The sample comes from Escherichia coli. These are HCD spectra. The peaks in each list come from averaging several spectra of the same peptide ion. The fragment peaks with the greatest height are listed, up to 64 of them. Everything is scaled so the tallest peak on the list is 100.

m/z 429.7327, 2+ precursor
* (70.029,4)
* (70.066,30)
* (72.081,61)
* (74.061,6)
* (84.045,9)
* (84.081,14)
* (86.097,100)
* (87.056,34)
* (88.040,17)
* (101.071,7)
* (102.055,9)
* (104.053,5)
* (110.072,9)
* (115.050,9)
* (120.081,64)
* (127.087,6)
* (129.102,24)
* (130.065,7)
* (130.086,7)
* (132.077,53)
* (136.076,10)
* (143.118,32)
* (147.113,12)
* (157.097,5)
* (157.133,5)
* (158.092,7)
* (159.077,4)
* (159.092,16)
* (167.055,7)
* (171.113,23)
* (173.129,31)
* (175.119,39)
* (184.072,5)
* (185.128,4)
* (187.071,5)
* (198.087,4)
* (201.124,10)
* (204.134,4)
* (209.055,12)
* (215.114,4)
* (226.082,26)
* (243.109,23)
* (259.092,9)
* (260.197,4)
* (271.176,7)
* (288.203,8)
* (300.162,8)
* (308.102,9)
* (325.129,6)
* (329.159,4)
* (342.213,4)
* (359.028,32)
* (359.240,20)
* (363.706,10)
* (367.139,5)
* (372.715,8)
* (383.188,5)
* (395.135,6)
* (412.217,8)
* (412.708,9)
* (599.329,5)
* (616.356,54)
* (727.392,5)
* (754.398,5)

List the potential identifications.
1) NQWAALR (confidence 99%)

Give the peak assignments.
y1 = 175.12, y2 = 288.20, y3 = 359.24, y5 = 616.36, y6^2 = 372.72, b2 = 243.11, y1-NH3 = 158.09, y2-NH3 = 271.18, y3-NH3 = 342.21, y5-NH3 = 599.33, y6-NH3 = 727.39, b2-NH3 = 226.08, a1 = 87.06, a2 = 215.11, int. WAA = 329.16, immonium Q-NH3 = 84.05, immonium L/I = 86.10, immonium Q = 101.07, immonium W = 159.09

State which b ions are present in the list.
b2.

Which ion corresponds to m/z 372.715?
m/z 372.715 = y6^2; the last 6 residues (QWAALR), charge 2+.

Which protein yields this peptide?
Pantothenate kinase (coaA, P0A6I3), residues 18 to 24.

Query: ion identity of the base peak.
At m/z 86.097 the ion is immonium L/I, which denotes the immonium ion of leucine or isoleucine.